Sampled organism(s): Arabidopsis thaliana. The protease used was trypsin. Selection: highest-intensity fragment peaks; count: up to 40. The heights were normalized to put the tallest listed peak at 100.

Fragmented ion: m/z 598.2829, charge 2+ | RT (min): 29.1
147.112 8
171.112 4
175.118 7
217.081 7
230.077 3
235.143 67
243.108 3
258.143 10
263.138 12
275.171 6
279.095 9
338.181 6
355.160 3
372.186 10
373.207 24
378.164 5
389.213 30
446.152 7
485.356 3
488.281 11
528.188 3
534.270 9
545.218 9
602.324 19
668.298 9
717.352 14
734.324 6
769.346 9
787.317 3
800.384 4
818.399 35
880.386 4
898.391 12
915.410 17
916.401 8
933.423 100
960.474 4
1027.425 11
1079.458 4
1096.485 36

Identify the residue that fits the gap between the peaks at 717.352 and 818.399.
Spacing 101.047 -> threonine (T), residue mass 101.048.

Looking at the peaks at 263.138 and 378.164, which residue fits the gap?
The gap comes to 115.026. The residue that fits is aspartate (D), residue mass 115.027.

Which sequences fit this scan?
VYDTDNVNQK (confidence 0.99)

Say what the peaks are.
147.11 = y1 | 217.08 = int(DT) | 230.08 = int(DN) | 235.14 = a2 | 243.11 = int(NQ) | 258.14 = y2-NH3 | 263.14 = b2 | 275.17 = y2 | 279.10 = int(YD) | 372.19 = y3-NH3 | 378.16 = b3 | 389.21 = y3 | 446.15 = int(DTDN) | 488.28 = y4 | 602.32 = y5 | 717.35 = y6 | 800.38 = y7-H2O | 818.40 = y7 | 915.41 = y8-H2O | 916.40 = y8-NH3 | 933.42 = y8 | 1079.46 = y9-NH3 | 1096.49 = y9

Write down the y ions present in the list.
y1, y2, y3, y4, y5, y6, y7, y8 and y9.

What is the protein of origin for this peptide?
Similarity to transcription regulator (Q9FK48), residues 32 to 41 (shared; other genes: 4).